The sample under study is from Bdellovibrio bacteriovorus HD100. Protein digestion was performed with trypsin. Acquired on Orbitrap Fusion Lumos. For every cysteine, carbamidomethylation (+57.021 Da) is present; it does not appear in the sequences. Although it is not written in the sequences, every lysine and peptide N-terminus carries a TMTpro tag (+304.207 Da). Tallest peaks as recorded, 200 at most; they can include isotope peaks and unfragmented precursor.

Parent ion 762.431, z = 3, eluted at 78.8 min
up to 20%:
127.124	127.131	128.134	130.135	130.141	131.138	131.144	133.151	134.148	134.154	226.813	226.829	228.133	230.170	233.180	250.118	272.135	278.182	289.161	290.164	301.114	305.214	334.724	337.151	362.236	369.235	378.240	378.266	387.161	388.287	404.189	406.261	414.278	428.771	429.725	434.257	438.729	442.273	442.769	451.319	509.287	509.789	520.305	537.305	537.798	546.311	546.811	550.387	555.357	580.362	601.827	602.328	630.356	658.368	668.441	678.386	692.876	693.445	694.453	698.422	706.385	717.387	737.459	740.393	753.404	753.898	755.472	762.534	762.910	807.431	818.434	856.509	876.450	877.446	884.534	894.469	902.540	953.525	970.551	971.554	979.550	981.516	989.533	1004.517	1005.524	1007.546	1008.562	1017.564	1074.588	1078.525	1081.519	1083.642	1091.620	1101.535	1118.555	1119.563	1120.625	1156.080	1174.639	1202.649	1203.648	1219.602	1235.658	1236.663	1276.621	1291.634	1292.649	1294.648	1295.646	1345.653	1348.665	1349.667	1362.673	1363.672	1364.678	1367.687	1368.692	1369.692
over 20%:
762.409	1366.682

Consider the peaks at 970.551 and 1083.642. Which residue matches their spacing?
Peak-to-peak difference 113.091; matches leucine or isoleucine (L/I), residue mass 113.084.

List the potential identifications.
HLLSFDGQINYLEK
Certainty: very high, 99%
Could also be: nothing close

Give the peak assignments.
127.124 -> reporter | 127.131 -> reporter | 128.134 -> reporter | 130.135 -> reporter | 130.141 -> reporter | 131.138 -> reporter | 131.144 -> reporter | 133.151 -> reporter | 134.148 -> reporter | 134.154 -> reporter | 278.182 -> b(2) 2+ | 301.114 -> internal DGQ | 305.214 -> intact tag | 334.724 -> b(3) 2+ | 369.235 -> b(4)-H2O 2+ | 378.240 -> b(4) 2+ | 414.278 -> a(1) | 442.273 -> b(1) | 442.769 -> b(5)-H2O 2+ | 451.319 -> y(1) | 509.287 -> b(6) 2+ | 509.789 -> b(6) 2+ isotope | 537.798 -> b(7) 2+ | 555.357 -> b(2) | 580.362 -> y(2) | 601.827 -> b(8) 2+ | 602.328 -> b(8) 2+ isotope | 658.368 -> b(9) 2+ | 668.441 -> b(3) | 693.445 -> y(3) | 694.453 -> y(3) isotope | 706.385 -> b(10)-H2O 2+ | 737.459 -> b(4)-H2O | 755.472 -> b(4) | 856.509 -> y(4) | 884.534 -> b(5)-H2O | 902.540 -> b(5) | 953.525 -> y(5)-NH3 | 970.551 -> y(5) | 971.554 -> y(5) isotope | 1017.564 -> b(6) | 1074.588 -> b(7) | 1083.642 -> y(6) | 1202.649 -> b(8) | 1203.648 -> b(8) isotope